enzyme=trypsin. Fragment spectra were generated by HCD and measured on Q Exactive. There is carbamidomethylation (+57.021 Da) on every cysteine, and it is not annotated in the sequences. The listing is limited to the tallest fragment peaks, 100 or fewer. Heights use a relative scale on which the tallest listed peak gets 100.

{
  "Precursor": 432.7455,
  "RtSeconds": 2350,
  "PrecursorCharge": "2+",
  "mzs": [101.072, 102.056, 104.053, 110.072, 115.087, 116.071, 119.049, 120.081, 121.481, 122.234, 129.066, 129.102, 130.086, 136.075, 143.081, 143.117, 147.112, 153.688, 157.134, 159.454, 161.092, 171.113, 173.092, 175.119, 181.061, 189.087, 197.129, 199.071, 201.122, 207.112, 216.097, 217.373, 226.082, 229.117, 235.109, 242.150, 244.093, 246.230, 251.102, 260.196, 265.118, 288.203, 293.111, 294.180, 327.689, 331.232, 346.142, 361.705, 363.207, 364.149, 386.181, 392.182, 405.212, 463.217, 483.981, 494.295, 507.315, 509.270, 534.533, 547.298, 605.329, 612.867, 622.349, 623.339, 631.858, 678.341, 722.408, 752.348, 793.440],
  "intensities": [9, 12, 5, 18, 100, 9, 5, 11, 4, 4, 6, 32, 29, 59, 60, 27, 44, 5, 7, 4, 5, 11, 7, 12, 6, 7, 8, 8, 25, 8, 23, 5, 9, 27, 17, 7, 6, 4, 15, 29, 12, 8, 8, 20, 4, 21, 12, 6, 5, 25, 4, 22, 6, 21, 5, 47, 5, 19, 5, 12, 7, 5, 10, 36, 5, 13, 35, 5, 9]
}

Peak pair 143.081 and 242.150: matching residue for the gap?
The residue matching the gap of 99.069 is valine (V), residue mass 99.068.

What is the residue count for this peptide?
It has 8 residues.

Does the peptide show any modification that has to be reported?
No reportable modification.

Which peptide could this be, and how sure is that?
AAVEYAIK (prob. 99%)

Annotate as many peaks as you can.
* 102.056 = imm(E)
* 115.087 = a2
* 129.102 = y1-H2O
* 130.086 = y1-NH3
* 136.075 = imm(Y)
* 143.081 = b2
* 143.117 = int(AV-CO)
* 147.112 = y1
* 171.113 = int(AV)
* 201.122 = int(VE-CO)
* 207.112 = int(YA-CO)
* 229.117 = int(VE)
* 235.109 = int(YA)
* 242.150 = b3
* 260.196 = y2
* 265.118 = int(EY-CO)
* 293.111 = int(EY)
* 331.232 = y3
* 361.705 = y6++
* 364.149 = int(EYA)
* 392.182 = int(VEY)
* 463.217 = int(AVEY)
* 494.295 = y4
* 605.329 = y5-H2O
* 623.339 = y5
* 722.408 = y6
* 793.440 = y7

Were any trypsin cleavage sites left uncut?
Zero.

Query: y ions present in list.
y1, y2, y3, y4, y5, y6 and y7.